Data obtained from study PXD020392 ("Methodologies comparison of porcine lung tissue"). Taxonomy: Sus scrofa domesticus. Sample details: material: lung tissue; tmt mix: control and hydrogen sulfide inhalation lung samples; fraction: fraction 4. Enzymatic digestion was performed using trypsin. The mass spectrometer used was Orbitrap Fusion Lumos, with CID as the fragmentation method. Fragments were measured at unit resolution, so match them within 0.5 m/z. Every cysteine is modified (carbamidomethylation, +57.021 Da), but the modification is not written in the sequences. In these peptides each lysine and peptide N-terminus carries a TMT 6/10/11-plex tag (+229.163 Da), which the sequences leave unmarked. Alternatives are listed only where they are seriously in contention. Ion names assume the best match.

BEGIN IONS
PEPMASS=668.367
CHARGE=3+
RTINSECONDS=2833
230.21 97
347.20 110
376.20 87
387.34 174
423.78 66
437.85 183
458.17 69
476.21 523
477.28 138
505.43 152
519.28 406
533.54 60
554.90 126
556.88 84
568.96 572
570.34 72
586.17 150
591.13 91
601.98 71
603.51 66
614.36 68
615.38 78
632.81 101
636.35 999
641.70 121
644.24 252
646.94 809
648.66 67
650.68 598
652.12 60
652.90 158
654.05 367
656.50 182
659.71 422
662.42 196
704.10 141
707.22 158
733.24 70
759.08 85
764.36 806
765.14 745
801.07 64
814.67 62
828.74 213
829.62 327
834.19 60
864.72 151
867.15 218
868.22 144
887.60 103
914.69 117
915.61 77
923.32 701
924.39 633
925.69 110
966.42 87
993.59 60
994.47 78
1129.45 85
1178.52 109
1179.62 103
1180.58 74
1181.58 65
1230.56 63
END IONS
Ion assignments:
| m/z | ion |
|---|---|
| 347.20 | y3 |
| 387.34 | b3^2 |
| 437.85 | b4^2 |
| 458.17 | y4-18 |
| 476.21 | y4 |
| 477.28 | y4+i |
| 519.28 | b5^2 |
| 568.96 | b6^2 |
| 591.13 | y5 |
| 641.70 | b7-17^2 or b7-18^2 |
| 644.24 | b2 |
| 650.68 | b7^2 |
| 662.42 | parent-18^3 |
| 704.10 | y6 |
| 707.22 | b8^2 |
| 764.36 | b9^2 |
| 828.74 | b10^2 |
| 864.72 | b11^2 |
| 867.15 | y7 |
| 868.22 | y7+i |
| 914.69 | b12^2 |
| 966.42 | y8 |
| 1129.45 | y9 |
| 1230.56 | y10 |
Proposed peptide: KGETYVYIDEATR
Est. probability: 99%
Also possible: none close
Monoisotopic mass: 2002.0777 Da | Bond coverage: 11 of 12 | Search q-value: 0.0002 | Neutral mass: 2002.079 Da